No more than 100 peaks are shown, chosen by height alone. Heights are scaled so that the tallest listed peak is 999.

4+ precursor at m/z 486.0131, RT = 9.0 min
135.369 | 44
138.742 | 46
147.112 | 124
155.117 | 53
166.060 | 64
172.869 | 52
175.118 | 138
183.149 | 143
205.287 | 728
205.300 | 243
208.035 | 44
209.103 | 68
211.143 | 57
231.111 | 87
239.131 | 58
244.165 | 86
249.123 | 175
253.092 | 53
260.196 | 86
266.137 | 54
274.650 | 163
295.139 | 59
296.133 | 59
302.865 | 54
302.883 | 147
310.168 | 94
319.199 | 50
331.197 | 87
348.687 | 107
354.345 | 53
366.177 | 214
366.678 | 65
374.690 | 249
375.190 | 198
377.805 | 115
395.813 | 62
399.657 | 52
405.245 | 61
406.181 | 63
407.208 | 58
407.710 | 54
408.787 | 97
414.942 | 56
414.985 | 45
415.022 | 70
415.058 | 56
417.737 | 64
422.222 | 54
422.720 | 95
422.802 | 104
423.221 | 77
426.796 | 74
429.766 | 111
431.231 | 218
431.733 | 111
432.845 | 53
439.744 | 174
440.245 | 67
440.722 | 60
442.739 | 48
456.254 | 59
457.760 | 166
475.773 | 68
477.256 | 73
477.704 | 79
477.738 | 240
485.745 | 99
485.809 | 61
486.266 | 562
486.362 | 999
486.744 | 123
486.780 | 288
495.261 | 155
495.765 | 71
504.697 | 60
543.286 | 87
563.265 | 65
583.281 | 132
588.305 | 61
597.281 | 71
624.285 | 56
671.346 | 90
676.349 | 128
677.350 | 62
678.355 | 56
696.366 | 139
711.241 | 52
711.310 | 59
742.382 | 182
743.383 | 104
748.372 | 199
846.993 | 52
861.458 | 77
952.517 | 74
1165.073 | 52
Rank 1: (+26.02)-KGQHAAEIQPLAQSHATK
Probability: 85%
Could also be: anything else [15%]
Monoisotopic mass: 1940.0228 Da; Precursor mass error: +0.3 ppm; Bond coverage: 13 of 17; Protein's organism: Mus musculus; Stretches of unproven order: G2-H4, P10-L11, A16-T17
Matched peaks: y1 +K (147.112), y3 +AT (319.199), y4 +H (456.254), y5 +S (543.286), y6 +Q (671.346), y7 +A (742.382), y9 +PL (952.517), b1 +(+26.02)-K (155.117), b4 +GQH (477.256), b4++ (239.131), b5++ +A (274.650), b6++ +A (310.168), b7 +E (748.372), b7++ (374.690), b8 +I (861.458), b8++ (431.231), b9++ +Q (495.261), b5-NH3++ (266.137), b7-NH3++ (366.177), b8-H2O++ (422.222), b8-NH3++ (422.720), internal-SHA (296.133), b7-NH3++ isotope (366.678), b7++ isotope (375.190), b8-NH3++ isotope (423.221), b8++ isotope (431.733), b9++ isotope (495.765), y7 isotope (743.383)

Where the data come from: organism=Mus musculus. The sample: treatment: anti-MCCA antibody pull-down. Digestion was done with trypsin. Fragmentation: HCD; instrument: Q Exactive.